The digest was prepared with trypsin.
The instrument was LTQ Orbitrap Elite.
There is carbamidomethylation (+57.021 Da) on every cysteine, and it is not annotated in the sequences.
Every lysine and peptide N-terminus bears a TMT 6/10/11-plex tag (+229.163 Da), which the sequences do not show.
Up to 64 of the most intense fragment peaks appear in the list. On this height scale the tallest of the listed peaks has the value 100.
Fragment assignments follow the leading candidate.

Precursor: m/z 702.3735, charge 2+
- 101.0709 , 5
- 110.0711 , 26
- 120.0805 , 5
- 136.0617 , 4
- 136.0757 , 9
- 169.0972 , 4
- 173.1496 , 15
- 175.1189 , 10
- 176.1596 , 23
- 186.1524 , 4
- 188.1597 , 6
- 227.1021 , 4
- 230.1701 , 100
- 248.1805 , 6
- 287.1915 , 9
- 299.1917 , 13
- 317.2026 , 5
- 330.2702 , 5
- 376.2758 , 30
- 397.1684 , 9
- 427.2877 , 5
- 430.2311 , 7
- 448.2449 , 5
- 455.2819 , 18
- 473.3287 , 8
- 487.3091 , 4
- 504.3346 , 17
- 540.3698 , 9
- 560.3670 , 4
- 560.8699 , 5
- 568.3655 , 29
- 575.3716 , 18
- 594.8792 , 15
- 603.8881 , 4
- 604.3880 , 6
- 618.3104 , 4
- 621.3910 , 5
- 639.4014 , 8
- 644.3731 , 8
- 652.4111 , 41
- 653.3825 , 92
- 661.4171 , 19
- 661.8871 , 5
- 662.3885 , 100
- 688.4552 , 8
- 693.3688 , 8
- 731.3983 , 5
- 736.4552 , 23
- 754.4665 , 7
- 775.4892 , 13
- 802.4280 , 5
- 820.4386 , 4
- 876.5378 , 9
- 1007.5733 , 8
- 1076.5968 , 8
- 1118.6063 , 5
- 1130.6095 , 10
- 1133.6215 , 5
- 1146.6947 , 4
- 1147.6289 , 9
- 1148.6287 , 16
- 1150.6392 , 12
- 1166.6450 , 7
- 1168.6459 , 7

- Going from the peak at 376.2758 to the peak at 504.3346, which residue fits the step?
  The match is glutamine (Q): gap 128.0588, residue mass 128.0586.

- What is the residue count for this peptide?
  8 residues.

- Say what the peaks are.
  376.28: y1 +K
504.33: y2 +Q
575.37: y3 +A
688.46: y4 +L
775.49: y5 +S
876.54: y6 +T
1007.57: y7 +M
397.17: b1 +S(ph)
487.31: y2-NH3
430.23: b2-H3PO4
618.31: b4-H3PO4
731.40: b5-H3PO4
802.43: b6-H3PO4
653.38: parent-H3PO4²⁺
693.37: parent-H2O²⁺
101.07: immonium Q
230.17: intact tag

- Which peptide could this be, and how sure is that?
  S(ph)MTSLAQK, confident

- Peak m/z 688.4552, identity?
  m/z 688.4552: y4, the last 4 residues (LAQK), charge 1+.

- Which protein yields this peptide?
  DmX-like protein 1 (Dmxl1, A0A8I5ZU67), residues 1285 to 1292.

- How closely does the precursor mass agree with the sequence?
  Theoretical m/z 702.3721; mass error +2.0 ppm.

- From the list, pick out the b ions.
  b1.